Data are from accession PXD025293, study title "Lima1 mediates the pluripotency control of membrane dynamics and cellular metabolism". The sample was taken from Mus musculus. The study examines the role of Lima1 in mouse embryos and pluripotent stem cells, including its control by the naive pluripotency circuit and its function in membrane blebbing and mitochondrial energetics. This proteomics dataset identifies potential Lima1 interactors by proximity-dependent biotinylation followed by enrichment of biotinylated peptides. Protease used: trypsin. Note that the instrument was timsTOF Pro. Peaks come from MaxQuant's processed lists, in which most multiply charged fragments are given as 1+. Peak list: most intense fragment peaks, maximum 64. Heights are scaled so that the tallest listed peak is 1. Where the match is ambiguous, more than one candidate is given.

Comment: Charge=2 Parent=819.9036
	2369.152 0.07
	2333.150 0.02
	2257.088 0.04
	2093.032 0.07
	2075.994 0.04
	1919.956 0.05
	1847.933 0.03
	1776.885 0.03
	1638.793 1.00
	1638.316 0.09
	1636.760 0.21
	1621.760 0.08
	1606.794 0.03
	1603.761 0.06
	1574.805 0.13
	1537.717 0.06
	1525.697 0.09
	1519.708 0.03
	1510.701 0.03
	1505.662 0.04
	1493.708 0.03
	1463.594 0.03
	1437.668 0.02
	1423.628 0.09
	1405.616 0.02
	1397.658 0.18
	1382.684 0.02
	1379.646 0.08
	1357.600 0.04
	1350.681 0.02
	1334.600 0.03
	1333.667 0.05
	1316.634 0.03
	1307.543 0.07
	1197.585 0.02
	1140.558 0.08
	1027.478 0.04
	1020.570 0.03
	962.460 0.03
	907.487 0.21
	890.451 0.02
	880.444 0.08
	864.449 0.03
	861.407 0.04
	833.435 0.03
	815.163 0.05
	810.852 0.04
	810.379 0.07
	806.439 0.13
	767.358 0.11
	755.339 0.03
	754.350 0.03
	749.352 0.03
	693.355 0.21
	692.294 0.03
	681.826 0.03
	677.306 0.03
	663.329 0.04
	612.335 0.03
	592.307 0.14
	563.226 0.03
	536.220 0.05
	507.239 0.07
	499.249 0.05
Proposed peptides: {"LQQELM(+15.99)ILM(+15.99)TSGDK": "99%"}
Modified residues: oxidation on M6 and oxidation on M9
Elemental formula: C68H119N17O25S2
Monoisotopic mass: 1637.8004 Da
Intensity explained: 39%
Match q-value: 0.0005
From protein: Ubiquitin-conjugating enzyme E2 C (Ube2c, Q9D1C1)
Protein positions: 35-48
Neutral mass: 1637.793 Da
What each peak is:
| m/z | ion |
|---|---|
| 499.249 | b4 |
| 507.239 | y5 |
| 612.335 | b5 |
| 749.352 | y7-H2O |
| 754.350 | y13-H2O^2 |
| 767.358 | y7 |
| 880.444 | y8 |
| 1027.478 | y9 |
| 1140.558 | y10 |
| 1333.667 | y12-CH4SO |
| 1379.646 | y12-H2O |
| 1397.658 | y12 |
| 1638.793 | prec |